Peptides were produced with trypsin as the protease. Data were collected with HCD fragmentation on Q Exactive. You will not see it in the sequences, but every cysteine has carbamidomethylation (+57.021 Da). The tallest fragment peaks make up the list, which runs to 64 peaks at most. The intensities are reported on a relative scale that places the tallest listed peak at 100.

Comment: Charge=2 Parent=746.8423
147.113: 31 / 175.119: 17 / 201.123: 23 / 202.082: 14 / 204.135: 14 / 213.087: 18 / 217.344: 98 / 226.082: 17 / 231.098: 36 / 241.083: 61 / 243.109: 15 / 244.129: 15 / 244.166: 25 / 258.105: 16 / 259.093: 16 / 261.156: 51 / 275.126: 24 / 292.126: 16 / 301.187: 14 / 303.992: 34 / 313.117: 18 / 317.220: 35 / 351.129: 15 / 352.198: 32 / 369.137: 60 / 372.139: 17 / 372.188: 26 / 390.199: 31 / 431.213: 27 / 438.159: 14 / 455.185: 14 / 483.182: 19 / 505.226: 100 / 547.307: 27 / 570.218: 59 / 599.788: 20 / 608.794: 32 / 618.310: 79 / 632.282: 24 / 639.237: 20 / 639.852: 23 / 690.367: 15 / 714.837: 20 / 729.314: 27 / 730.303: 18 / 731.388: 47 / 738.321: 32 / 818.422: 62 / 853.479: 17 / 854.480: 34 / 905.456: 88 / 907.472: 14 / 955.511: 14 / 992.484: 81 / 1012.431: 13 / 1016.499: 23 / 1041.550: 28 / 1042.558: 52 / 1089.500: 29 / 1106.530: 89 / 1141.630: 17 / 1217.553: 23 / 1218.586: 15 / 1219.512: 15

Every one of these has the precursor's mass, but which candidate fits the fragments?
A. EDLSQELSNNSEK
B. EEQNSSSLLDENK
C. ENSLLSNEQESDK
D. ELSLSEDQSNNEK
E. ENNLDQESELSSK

Chosen: B (EEQNSSSLLDENK).

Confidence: near certain
Assignments:
y1	147.113
y2	261.156
y3	390.199
y4	505.226
y5	618.310
y6	731.388
y7	818.422
y8	905.456
y9	992.484
y10	1106.530
b2	259.093
y2-NH3	244.129
y3-H2O	372.188
y10-NH3	1089.500
y11-NH3	1217.553
y11-H2O^2	608.794
b2-H2O	241.083
b3-H2O	369.137
b4-H2O	483.182
b5-H2O	570.218
a2	231.098
prec-NH3^2	738.321
internal SL	201.123
internal NS	202.082
internal QN	243.109